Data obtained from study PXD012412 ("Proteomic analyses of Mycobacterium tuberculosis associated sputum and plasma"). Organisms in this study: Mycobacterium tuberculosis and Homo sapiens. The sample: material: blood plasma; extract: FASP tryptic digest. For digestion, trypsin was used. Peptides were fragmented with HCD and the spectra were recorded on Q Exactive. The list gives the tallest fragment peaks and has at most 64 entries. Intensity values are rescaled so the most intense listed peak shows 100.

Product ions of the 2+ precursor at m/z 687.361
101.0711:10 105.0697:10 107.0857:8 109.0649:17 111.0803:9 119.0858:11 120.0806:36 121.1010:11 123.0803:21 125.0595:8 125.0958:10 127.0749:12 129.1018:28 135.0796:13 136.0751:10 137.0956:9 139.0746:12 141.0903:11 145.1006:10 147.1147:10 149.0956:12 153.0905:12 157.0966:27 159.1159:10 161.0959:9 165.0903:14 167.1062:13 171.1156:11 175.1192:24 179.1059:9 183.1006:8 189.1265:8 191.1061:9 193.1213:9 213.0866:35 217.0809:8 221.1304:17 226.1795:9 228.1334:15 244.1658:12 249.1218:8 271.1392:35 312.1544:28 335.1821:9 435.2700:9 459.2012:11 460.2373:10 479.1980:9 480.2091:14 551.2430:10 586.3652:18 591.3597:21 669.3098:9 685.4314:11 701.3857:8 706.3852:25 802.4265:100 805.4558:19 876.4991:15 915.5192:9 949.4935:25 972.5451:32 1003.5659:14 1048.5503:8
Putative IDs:
#1 [Carbamyl]-LNMGITDLQGLR | strong
Mods: carbamylation on the N-terminus
Bonds covered: 7 of 11
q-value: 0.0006
Order taken from the database: I5-T6, L8-L11
Peaks accounted for:
immonium Q: 101.07
a1: 129.10
b1: 157.10
y1: 175.12
b2: 271.14
b4: 459.20
y5: 586.37
y6: 701.39
y8: 915.52
y9: 972.55